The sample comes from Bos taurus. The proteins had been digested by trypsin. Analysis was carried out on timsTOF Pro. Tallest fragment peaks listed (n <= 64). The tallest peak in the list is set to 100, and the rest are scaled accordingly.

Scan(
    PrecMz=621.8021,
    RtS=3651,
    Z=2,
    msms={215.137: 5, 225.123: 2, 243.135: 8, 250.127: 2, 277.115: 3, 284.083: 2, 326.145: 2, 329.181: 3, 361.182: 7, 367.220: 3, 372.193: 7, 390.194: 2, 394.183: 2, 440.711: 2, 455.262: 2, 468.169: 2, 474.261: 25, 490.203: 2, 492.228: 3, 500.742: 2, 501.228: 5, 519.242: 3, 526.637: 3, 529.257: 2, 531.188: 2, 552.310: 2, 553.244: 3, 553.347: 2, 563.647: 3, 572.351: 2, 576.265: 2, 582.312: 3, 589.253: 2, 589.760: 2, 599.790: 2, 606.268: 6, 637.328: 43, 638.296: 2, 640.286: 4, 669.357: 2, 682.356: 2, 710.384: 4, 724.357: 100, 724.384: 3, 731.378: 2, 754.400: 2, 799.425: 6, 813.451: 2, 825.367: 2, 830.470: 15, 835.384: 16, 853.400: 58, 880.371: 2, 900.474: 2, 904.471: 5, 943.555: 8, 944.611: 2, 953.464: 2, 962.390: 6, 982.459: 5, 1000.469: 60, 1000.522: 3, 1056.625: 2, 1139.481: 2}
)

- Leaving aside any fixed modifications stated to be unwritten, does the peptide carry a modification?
  No, there is none to report.

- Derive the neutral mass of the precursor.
  Neutral mass = 2 × (m/z − 1.00728) = 1241.590 Da.

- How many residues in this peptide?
  Peptide length = 10 residues.

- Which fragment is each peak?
  361.182 -> y3 +EGR; 474.261 -> y4 +I; 637.328 -> y5 +Y; 724.357 -> y6 +S; 853.400 -> y7 +E; 1000.469 -> y8 +F; 500.742 -> y8(2+); 243.135 -> b2 +EL; 519.242 -> b4 +FE; 606.268 -> b5 +S; 835.384 -> y7-18; 982.459 -> y8-18; 492.228 -> y8-17(2+); 225.123 -> b2-18; 372.193 -> b3-18; 501.228 -> b4-18; 215.137 -> a2; 277.115 -> int(FE)

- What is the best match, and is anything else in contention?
  ELFESYIEGR (confidence 0.99)

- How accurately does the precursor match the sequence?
  The error is -2.5 ppm, given a calculated m/z of 621.8037.

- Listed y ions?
  y3, y4, y5, y6, y7 and y8.

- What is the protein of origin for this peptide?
  Prothrombin (F2, P00735), residues 357 to 366.